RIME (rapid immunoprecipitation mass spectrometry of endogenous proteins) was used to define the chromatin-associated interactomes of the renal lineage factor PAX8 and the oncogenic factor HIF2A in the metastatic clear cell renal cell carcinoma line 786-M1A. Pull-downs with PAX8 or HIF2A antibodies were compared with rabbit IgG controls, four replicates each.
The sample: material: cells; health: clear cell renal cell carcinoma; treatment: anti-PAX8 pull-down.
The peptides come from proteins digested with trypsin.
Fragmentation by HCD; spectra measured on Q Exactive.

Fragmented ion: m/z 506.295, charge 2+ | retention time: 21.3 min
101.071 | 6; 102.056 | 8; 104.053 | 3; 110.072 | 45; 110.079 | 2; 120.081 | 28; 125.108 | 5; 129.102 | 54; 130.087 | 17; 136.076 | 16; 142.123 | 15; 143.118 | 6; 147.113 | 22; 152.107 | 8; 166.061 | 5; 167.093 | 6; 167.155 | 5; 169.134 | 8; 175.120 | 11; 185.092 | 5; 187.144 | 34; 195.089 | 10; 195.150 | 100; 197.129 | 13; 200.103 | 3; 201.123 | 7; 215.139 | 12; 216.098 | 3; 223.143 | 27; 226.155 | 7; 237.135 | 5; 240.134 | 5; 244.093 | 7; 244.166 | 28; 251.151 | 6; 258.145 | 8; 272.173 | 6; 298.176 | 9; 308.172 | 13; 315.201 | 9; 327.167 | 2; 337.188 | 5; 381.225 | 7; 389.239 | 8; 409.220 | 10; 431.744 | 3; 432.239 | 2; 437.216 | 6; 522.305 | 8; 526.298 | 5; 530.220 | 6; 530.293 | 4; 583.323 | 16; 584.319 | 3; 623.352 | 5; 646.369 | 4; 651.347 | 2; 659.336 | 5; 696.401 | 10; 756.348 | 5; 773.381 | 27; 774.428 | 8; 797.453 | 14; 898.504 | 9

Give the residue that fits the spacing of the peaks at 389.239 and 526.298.
Between the peaks lies a gap of 137.059, matching histidine (H), for which the residue mass is 137.059.

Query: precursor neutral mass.
The neutral mass is 1010.575 Da, from (m/z − 1.00728) × 2.

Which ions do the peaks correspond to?
147.11 y1, 389.24 y3, 526.30 y4, 583.32 y5, 696.40 y6, 797.45 y7, 898.50 y8, 215.14 b2, 623.35 b6, 129.10 y1-H2O, 130.09 y1-NH3, 258.15 y2-H2O, 197.13 b2-H2O, 298.18 b3-H2O, 187.14 a2, 308.17 internal LGH, 409.22 internal TLGH, 437.22 internal GHLE, 102.06 imm(E), 110.07 imm(H)

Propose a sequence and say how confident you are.
#1 LTTLGHLEK | 99%